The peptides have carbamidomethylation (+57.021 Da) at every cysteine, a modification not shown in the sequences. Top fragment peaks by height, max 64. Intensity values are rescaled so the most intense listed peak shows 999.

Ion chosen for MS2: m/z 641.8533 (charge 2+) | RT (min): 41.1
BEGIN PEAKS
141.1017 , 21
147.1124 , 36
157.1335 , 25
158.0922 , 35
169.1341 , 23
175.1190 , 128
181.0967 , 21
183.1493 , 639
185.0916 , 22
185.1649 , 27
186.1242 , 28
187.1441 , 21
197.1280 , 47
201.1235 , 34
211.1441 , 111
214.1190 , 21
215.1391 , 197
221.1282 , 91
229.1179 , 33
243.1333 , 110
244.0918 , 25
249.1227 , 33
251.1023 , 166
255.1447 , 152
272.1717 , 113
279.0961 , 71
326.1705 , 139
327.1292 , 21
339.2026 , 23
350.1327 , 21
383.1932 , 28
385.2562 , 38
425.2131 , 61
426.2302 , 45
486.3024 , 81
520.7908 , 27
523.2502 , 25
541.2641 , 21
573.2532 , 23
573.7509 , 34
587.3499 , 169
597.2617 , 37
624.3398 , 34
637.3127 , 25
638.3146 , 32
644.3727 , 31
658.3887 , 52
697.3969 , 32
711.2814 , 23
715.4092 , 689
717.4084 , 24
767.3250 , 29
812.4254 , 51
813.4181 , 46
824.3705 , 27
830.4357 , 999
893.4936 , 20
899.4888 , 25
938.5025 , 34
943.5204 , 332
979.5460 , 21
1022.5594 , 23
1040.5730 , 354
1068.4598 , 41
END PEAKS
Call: LEPIDGATTLPR
Confidence: confident
Not ruled out: -
Modifications: none; Molecular formula: C56H95N15O19; From protein: nitric oxide dioxygenase (MMYC01_207155, A0A175W1X2); Termini: one end was not made by the enzyme; Residues the ladder does not order: L1-E2
Peak labels:
  830.4357 y8
  715.4092 y7
  183.1493 internal PI-CO
  1040.5730 y10
  943.5204 y9
  215.1391 a2
  587.3499 y5
  255.1447 y2-NH3
  326.1705 internal PID
  175.1190 y1
  272.1717 y2
  211.1441 internal PI
  243.1333 b2
  486.3024 y4
  658.3887 y6
  812.4254 y8-H2O
  385.2562 y3
  158.0922 y1-NH3
  201.1235 internal ID-CO
  229.1179 internal ID
  697.3969 y7-H2O
  383.1932 internal PIDG
  520.7908 y10++
  244.0918 internal DGA
  1022.5594 y10-H2O

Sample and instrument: Taxon: Madurella mycetomatis. The sample: strain: MM55; material: mycelia; treatment: iron limitation; time: 7 days; medium: iron-deplete yeast nitrogen base with glucose and glutamine, pH 6.5; extract: SDS lysate, FASP tryptic digest. Peptides were generated by digestion with trypsin. Fragment spectra were generated by HCD and measured on Q Exactive.